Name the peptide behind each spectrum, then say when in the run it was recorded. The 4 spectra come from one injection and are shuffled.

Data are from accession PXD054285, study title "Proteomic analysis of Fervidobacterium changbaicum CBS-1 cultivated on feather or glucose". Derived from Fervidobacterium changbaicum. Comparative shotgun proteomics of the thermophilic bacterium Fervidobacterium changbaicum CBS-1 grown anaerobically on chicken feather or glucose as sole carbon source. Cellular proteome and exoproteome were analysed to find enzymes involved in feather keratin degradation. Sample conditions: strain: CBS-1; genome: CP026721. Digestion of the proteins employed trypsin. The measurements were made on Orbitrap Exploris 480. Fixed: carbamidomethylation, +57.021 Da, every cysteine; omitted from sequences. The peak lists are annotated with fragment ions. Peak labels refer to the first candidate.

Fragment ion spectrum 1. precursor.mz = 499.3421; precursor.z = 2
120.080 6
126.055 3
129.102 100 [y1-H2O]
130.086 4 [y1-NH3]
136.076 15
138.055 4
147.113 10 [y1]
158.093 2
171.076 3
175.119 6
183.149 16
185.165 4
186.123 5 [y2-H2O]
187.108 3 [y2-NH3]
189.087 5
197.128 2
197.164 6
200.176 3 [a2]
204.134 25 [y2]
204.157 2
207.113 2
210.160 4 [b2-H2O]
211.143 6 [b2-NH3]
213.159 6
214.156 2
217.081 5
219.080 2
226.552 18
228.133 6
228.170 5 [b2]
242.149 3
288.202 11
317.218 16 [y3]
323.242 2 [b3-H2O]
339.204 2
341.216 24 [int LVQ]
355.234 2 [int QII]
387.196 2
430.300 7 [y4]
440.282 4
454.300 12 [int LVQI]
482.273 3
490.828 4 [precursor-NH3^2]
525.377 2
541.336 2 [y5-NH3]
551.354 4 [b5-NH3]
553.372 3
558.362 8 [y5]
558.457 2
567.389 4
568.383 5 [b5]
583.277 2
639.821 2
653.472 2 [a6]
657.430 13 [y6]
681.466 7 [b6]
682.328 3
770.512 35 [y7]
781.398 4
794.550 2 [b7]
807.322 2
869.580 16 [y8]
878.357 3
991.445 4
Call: KVLVQIIGK
Confidence: secure, 99%
RT (min): 41.6

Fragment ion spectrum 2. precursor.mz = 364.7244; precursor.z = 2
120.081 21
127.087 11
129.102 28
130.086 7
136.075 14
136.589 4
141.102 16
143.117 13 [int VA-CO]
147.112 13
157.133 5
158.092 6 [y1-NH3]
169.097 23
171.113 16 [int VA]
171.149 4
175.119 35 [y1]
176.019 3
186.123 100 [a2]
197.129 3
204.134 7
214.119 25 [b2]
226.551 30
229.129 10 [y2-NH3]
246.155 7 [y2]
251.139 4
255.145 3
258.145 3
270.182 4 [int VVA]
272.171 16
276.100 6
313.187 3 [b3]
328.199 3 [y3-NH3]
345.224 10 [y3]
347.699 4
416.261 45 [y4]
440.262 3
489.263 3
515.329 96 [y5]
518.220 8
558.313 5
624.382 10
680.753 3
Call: NVVAVAR
Confidence: secure, 98%
RT (min): 20.0

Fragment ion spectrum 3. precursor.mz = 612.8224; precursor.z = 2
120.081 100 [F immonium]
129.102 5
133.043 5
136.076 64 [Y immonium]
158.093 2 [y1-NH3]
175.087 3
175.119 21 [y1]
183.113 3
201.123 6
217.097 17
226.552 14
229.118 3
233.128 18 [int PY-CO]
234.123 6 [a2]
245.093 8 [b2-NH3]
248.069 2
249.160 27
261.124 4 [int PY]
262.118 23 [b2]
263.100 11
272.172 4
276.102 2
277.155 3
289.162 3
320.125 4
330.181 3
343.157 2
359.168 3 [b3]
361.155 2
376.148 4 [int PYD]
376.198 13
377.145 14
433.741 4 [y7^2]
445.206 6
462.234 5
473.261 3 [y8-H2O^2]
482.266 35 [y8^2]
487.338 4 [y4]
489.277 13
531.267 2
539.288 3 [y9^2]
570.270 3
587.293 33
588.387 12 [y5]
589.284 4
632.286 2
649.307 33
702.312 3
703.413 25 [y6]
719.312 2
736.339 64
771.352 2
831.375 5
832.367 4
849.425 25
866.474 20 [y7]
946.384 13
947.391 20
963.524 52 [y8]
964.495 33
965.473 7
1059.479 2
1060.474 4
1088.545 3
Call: FNPYDTAIKR
Confidence: secure, 99%
RT (min): 58.8

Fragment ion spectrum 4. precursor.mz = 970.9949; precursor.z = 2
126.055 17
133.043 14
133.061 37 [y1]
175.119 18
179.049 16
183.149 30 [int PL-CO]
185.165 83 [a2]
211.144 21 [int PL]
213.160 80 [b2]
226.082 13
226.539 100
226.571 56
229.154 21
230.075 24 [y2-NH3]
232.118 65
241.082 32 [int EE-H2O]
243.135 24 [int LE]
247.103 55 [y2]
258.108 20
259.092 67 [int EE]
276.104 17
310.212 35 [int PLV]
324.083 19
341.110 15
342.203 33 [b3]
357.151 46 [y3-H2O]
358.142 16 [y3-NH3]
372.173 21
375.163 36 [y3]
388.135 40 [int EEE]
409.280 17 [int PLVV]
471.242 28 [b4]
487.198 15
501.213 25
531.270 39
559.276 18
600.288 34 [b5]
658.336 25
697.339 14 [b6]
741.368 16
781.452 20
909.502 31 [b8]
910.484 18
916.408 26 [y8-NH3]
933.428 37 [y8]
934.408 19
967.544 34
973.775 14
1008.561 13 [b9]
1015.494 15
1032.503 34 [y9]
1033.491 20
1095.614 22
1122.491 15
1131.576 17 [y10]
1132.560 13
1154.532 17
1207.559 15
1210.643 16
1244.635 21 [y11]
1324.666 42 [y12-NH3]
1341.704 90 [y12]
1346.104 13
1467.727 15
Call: VLEEEPLVVKDESVQNN
Confidence: secure, 99%
RT (min): 57.9